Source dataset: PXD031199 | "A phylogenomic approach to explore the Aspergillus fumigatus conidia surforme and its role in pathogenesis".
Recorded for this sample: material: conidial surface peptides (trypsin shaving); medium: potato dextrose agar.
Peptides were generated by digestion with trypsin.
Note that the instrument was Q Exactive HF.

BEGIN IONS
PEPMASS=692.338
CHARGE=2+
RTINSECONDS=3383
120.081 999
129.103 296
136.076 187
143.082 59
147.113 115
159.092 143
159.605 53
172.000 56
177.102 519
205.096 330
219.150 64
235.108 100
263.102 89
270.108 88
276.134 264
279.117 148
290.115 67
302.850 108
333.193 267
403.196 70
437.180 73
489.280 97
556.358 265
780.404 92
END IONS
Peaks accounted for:
120.081 → F immonium
129.103 → y1-H2O
143.082 → int AA
147.113 → y1
159.092 → W immonium
177.102 → a2
205.096 → b2
235.108 → int SF
276.134 → b3
333.193 → y2
489.280 → y4
780.404 → y7
Possible sequences:
1. GFAAEQGSFGVWK - very high, 99%
Calculated monoisotopic mass: 1382.6619 Da
Share of listed intensity explained: 72%
Measured neutral mass: 1382.661 Da
Peptide ends: one end was not made by the enzyme